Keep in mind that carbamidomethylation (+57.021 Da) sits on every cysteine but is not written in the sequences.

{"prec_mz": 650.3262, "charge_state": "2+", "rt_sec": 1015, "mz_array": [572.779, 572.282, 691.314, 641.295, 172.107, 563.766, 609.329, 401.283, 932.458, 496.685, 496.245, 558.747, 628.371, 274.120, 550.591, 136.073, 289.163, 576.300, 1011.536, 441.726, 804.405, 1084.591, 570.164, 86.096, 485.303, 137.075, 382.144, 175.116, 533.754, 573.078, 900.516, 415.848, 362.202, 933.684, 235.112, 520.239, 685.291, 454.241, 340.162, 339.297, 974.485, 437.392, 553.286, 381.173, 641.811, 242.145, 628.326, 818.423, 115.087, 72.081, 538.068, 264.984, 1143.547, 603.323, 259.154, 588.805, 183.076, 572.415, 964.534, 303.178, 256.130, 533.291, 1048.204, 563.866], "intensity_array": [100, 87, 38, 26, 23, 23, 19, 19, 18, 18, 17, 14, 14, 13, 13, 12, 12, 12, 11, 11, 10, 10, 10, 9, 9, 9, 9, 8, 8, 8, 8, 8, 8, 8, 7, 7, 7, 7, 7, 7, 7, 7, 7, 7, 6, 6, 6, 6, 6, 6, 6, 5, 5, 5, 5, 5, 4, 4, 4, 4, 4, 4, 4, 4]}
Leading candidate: GVPNQLDAAMAGR
Assignment confidence: secure
Not ruled out: nothing close
Molecular formula: C53H90N18O18S
Theoretical neutral mass: 1298.6401 Da
Error: -1.7 ppm
Share of listed intensity explained: 49%
Bonds covered: 7 of 12
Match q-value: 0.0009
Observed mass: 1298.638 Da
Order not fixed by the main ion series: G1-V2, P3-N4, A8-M10, A11-G12
Annotation: y11++ isotope at 572.779, y11++ at 572.282, y7 at 691.314, y11-NH3++ at 563.766, b6 at 609.329, y9 at 932.458, b5 at 496.245, internal AAM at 274.120, y6 at 576.300, y8 at 804.405, imm(L/I) at 86.096, y1 at 175.116, internal PNQ at 340.162, prec-NH3++ at 641.811, imm(V) at 72.081, y11 at 1143.547, y3 at 303.178

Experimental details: Proteins were subjected to digestion with trypsin. Fragmentation was done with CID.